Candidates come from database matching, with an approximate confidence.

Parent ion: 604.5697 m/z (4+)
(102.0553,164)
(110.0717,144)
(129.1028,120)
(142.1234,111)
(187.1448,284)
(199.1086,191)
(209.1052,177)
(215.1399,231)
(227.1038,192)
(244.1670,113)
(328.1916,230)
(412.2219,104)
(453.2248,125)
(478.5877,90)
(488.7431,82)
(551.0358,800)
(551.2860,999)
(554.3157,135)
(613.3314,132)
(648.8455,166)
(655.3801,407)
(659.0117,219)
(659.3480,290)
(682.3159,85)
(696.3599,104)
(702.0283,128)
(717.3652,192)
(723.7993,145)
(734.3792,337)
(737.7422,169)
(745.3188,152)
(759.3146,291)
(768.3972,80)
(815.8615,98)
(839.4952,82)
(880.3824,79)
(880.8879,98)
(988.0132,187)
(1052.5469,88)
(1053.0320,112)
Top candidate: LTPEGEELLHAWAEAITHNKR (90%)
PTMs: none; Elemental formula: C107H167N31O33; Theoretical neutral mass: 2414.2343 Da; Error: +6.4 ppm; Share of listed intensity explained: 74%; Backbone bonds with an ion: 9 of 20; Neutral mass: 2414.250 Da
Annotation:
  102.06 immonium E
  110.07 immonium H
  187.14 a2
  199.11 int(TP)
  209.11 int(HA)
  215.14 b2
  227.10 int(PE)
  328.19 y5²⁺
  478.59 y12³⁺
  551.04 y19⁴⁺
  551.29 b10-H2O²⁺
  554.32 y4
  613.33 y10²⁺
  648.85 y11²⁺
  655.38 y5
  659.01 y17³⁺
  659.35 y17³⁺ iso1
  702.03 y18³⁺
  717.37 y12²⁺
  734.38 y19³⁺
  839.50 y7
  988.01 y17²⁺
  1052.55 y18²⁺

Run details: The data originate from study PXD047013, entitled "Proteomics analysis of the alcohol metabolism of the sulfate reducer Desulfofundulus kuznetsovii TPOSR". The sample under study is from Desulfofundulus sp. TPOSR. Digestion of the proteins employed trypsin. Mass spectrometer Orbitrap Exploris 480, fragmentation HCD.